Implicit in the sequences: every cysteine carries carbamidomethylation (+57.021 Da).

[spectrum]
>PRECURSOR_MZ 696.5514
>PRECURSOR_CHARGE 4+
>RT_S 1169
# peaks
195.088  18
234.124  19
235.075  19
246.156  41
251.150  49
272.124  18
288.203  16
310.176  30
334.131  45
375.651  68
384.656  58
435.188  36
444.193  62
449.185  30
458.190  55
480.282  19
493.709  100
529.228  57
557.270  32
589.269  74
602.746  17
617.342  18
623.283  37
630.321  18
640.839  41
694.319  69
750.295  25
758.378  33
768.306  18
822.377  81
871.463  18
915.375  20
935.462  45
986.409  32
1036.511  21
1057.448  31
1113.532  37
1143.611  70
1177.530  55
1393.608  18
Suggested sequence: HGYHGDTFAAM[+15.9949]SVTDPDNSM[+15.9949]HGLYK
Confidence in the match: 0.99
Modified residues: oxidation on M11 and oxidation on M20; Elemental formula: C119H171N33O41S2; Calculated monoisotopic mass: 2782.1752 Da; Precursor error: +0.5 ppm; Bond coverage: 12 of 24; From protein: Adenosylmethionine-8-amino-7-oxononanoate aminotransferase (bioA, B6ESC8); Stretches of unproven order: H1-G2, Y3-D6, S12-V13, T14-D15, P16-M20, G22-L23, Y24-K25
Annotated peaks: 493.71 = b9 2+; 589.27 = y10 2+; 375.65 = b7-H2O 2+; 384.66 = b7 2+; 529.23 = b10 2+; 458.19 = b8 2+; 1177.53 = y10; 334.13 = b6 2+; 1113.53 = y10-CH4SO; 435.19 = internal DTFA; 557.27 = y10-CH4SO 2+; 986.41 = b9; 1057.45 = b10; 449.19 = b8-H2O 2+; 310.18 = y2; 750.30 = b7-H2O; 915.38 = b8; 480.28 = y4; 235.08 = internal M[+15.9949]S; 768.31 = b7; 195.09 = b2; 617.34 = y5; 1393.61 = y12; 602.75 = b11 2+

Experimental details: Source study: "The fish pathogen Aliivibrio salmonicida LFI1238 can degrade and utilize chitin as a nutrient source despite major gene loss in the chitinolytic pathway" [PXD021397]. The biological source of the sample is Aliivibrio salmonicida LFI1238. Experimental condition: strain: LFI1238; medium: minimal medium with 1% beta-chitin as sole carbon source; time: mid-exponential phase. The sample was digested using trypsin. The mass spectrometer used was Q Exactive, with HCD as the fragmentation method.